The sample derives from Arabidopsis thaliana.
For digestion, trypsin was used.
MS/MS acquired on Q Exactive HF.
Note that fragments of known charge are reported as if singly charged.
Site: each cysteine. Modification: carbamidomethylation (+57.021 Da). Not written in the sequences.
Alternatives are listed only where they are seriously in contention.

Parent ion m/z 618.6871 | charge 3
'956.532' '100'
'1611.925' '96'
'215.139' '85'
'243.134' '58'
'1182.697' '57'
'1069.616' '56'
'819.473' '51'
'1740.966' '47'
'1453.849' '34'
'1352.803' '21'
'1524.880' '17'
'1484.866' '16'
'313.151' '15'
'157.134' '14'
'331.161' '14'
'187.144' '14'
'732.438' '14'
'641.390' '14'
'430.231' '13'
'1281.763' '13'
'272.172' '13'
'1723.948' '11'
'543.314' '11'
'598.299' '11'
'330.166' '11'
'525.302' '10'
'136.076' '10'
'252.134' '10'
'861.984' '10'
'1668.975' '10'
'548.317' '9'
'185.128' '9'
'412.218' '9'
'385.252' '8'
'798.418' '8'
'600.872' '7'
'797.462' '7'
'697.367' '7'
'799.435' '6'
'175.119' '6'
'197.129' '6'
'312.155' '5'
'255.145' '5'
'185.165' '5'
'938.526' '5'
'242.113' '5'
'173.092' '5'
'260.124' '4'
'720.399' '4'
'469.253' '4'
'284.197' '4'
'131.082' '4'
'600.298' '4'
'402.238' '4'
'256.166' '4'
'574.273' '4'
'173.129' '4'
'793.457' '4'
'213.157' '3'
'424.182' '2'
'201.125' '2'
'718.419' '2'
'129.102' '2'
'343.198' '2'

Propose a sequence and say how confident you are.
IESATAVLLHSLAYLPR - 99%

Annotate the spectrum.
175.12: y1+ | 272.17: y2+ | 385.25: y3+ | 548.32: y4+ | 732.44: y6+ | 819.47: y7+ | 956.53: y8+ | 1069.62: y9+ | 1182.70: y10+ | 1281.76: y11+ | 641.39: y11++ | 1352.80: y12+ | 1453.85: y13+ | 1524.88: y14+ | 1611.93: y15+ | 1740.97: y16+ | 243.13: b2+ | 330.17: b3+ | 255.15: y2-NH3+ | 938.53: y8-H2O+ | 718.42: y13-H2O++ | 797.46: y15-H2O++ | 1723.95: y16-NH3+ | 861.98: y16-H2O++ | 312.16: b3-H2O+ | 215.14: a2+ | 157.13: internal LA-CO | 173.09: internal AT | 173.13: internal SL-CO | 185.13: internal LA | 201.13: internal SL | 242.11: internal SAT-H2O | 260.12: internal SAT | 284.20: internal AVL | 331.16: internal SATA | 343.20: internal ATAV | 136.08: immonium Y

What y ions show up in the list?
y1, y2, y3, y4, y6, y7, y8, y9, y10, y11, y12, y13, y14, y15 and y16.

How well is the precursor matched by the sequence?
Calculated m/z: 618.6876; error: -0.9 ppm.

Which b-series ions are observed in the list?
b2 and b3.